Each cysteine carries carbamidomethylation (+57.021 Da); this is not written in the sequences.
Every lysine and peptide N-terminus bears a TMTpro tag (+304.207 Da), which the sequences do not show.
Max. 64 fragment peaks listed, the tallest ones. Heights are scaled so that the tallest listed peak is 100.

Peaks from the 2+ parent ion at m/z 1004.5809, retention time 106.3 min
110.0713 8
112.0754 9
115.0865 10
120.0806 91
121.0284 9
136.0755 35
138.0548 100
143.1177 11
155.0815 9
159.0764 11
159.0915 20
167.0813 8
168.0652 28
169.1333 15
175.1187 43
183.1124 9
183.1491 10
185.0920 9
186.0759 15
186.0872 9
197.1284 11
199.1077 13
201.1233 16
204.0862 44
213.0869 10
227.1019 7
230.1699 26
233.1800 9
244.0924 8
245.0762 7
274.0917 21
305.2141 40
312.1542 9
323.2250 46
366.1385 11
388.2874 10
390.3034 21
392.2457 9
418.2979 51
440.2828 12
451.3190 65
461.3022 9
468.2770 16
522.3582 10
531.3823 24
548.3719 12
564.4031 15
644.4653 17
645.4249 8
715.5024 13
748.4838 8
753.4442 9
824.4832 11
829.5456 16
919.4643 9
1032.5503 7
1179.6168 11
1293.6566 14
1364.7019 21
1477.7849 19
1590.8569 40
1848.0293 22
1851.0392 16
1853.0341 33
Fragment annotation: 120.0806 [immonium F] | 418.2979 [b1+] | 175.1187 [y1+] | 305.2141 [intact tag] | 1590.8569 [y14+] | 531.3823 [b2+] | 390.3034 [a1+] | 1364.7019 [y12+] | 1477.7849 [y13+] | 644.4653 [b3+] | 829.5456 [b5+] | 1293.6566 [y11+] | 715.5024 [b4+] | 1179.6168 [y10+] | 919.4643 [y8+] | 1032.5503 [y9+]
Sequence: ILLANFLAQTEALMR
Match probability: 0.99
Other contenders: none close
Modified residues: only the fixed ones; Elemental formula: C85[13C]7H155N21[15N]2O24S; Mass error: -1.9 ppm; Bond coverage: 8 of 14; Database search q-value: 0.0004; From protein: Glucose-6-phosphate isomerase (GPI, P06744); Residues: 424-438; Organism: Homo sapiens; Precursor neutral mass: 2007.147 Da

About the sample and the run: The sample material stems from Homo sapiens. Enzyme used for proteolysis: trypsin. Spectra were acquired by HCD fragmentation; the instrument was Orbitrap Exploris 480.